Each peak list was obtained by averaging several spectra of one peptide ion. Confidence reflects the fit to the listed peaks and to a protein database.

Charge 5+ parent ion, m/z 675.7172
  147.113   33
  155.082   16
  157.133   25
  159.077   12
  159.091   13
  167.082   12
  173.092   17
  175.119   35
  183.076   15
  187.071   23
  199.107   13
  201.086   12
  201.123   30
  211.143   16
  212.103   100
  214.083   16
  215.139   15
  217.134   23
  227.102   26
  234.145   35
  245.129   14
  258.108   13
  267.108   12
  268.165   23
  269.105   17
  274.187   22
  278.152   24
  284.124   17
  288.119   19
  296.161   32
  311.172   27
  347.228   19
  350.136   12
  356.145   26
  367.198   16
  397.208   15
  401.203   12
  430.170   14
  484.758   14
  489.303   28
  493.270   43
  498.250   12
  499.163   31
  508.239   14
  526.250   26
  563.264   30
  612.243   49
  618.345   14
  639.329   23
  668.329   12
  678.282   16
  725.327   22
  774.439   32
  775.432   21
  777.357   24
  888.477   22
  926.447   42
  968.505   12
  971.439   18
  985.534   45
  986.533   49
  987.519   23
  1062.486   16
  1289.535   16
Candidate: EAIALYEHLGFEHIDYALGC(cam)TGHVDC(cam)EVR [fairly confident, 90%]
Mods: carbamidomethylation on C20 and carbamidomethylation on C26
Calculated mass: 3373.5496 Da
Explained intensity: 17%
Bonds covered: 8 of 28
Organism: Escherichia coli
Residues the ladder does not order: E1-A2, I3-L18, G19-T21, G22-H23, C26-E27
Fragment ions:
175.119 → y1
296.161 → b3-H2O
563.264 → y4
777.357 → y6
274.187 → y2
971.439 → y8
173.092 → a2
367.198 → b4-H2O
678.282 → y5
1289.535 → y11
183.076 → b2-H2O
201.086 → b2

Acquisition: The sample was prepared from Escherichia coli. Ion dissociation was performed by HCD.